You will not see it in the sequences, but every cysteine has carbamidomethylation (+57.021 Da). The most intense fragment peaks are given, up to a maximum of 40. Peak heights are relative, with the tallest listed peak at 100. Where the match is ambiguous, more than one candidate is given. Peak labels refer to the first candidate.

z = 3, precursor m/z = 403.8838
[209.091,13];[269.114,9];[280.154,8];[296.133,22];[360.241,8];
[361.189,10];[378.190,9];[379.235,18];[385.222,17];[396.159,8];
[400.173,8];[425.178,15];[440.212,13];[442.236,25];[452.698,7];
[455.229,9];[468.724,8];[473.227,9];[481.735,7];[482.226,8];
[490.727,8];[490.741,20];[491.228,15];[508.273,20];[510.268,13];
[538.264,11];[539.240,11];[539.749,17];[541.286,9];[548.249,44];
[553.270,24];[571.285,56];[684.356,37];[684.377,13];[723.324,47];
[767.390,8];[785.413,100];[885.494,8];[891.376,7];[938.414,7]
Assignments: 385.222 [y3], 442.236 [y4], 571.285 [y5], 684.377 [y6], 785.413 [y7], 553.270 [y5-H2O], 767.390 [y7-H2O], 209.091 [b2-H2O], 508.273 [b5-H2O], 425.178 [int EGHT]
Likeliest peptide: EPVVTLEGHTK (prob. 99%)
Chemical formula: C53H88N14O18; Precursor error: -8.7 ppm; Cleavages seen: 5 of 10; Species: Homo sapiens; Measured neutral mass: 1208.630 Da; Residues whose order the peaks leave open: E1-V4, H9-K11

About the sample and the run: In terms of species, the sample is from Homo sapiens. Sample conditions: material: esophagogastric junction tissue. Enzymatic digestion was performed using trypsin. The measurements were made on autoflex.